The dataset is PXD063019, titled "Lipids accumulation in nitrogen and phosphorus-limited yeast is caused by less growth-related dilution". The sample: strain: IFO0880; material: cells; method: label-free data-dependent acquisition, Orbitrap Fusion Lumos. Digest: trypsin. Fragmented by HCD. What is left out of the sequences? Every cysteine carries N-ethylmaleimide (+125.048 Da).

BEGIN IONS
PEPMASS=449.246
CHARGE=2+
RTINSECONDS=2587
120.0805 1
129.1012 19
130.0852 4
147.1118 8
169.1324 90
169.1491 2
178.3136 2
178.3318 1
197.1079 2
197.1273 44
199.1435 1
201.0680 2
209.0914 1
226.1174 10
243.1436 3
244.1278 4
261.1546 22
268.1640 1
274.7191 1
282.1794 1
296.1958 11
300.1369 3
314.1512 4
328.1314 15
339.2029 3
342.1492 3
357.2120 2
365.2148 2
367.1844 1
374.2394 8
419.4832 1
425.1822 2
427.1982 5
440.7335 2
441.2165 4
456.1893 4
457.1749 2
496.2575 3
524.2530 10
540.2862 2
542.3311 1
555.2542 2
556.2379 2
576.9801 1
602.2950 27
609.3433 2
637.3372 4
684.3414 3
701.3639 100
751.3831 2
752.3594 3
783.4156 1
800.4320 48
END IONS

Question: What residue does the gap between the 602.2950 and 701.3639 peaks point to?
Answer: Here the gap is 99.0689, a match for valine (V) with its residue mass of 99.0684.

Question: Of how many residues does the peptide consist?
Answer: Peptide length = 7 residues.

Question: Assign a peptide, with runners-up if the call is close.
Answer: PVVCINK (fairly confident, 85%) or PVCVINK (doubtful, 10%)
More than one peptide fits the precursor and some of the fragments.

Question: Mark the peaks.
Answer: 129.1012 is y1-H2O, 130.0852 is y1-NH3, 147.1118 is y1, 169.1324 is a2, 197.1273 is b2, 199.1435 is int. VV, 243.1436 is y2-H2O, 244.1278 is y2-NH3, 261.1546 is y2, 296.1958 is b3, 300.1369 is int. VC-CO, 314.1512 is int. CI-CO, 328.1314 is int. VC, 342.1492 is int. CI, 357.2120 is y3-NH3, 374.2394 is y3, 427.1982 is int. VVC, 440.7335 is precursor-NH3²⁺, 441.2165 is int. VCI, 456.1893 is int. CIN, 496.2575 is a4, 524.2530 is b4, 540.2862 is int. VVCI, 555.2542 is int. VCIN, 602.2950 is y4, 609.3433 is a5, 637.3372 is b5, 684.3414 is y5-NH3, 701.3639 is y5, 751.3831 is b6, 800.4320 is y6

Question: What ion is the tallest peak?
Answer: The peak at m/z 701.3639 is the ion y5, which here means the last 5 residues (VCINK), charge 1+.